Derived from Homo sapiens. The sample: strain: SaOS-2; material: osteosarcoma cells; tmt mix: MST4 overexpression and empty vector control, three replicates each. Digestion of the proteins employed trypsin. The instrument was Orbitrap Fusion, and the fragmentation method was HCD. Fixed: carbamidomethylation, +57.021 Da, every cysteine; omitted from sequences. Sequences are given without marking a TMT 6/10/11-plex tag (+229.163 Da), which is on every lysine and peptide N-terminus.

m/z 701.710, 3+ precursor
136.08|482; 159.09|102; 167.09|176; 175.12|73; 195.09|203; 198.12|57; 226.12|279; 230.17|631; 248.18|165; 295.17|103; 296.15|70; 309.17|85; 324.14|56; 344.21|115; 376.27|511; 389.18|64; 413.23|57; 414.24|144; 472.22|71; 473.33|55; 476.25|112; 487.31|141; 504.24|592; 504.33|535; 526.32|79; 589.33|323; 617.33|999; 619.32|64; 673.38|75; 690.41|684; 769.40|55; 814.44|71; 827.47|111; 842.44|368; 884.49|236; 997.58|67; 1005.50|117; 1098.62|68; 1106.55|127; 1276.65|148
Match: NCIPQYTLGHWQK (very strong)
Modified residues: only the fixed ones; Elemental formula: C90[13C]8H149N23[15N]2O24S; Monoisotopic mass: 2102.1137 Da; Intensity explained: 90%; Backbone bonds with an ion: 11 of 12; From protein: Protoporphyrinogen oxidase (PPOX, P50336); Protein positions: 417-429; Protein's organism: Homo sapiens; Measured neutral mass: 2102.108 Da
Labelled peaks:
617.33,b3
690.41,y3
230.17,whole tag
504.24,b2
504.33,y2
376.27,y1
136.08,immonium Y
842.44,b5
589.33,a3
226.12,PQ internal
884.49,y5
195.09,GH internal
167.09,GH-CO internal
1276.65,b9
414.24,y4^2+
487.31,y2-NH3
1106.55,b7
1005.50,b6
344.21,b1
476.25,a2
827.47,y4
159.09,immonium W
814.44,a5
296.15,HW-CO internal
1098.62,y7
997.58,y6
389.18,PQY internal
198.12,PQ-CO internal
324.14,HW internal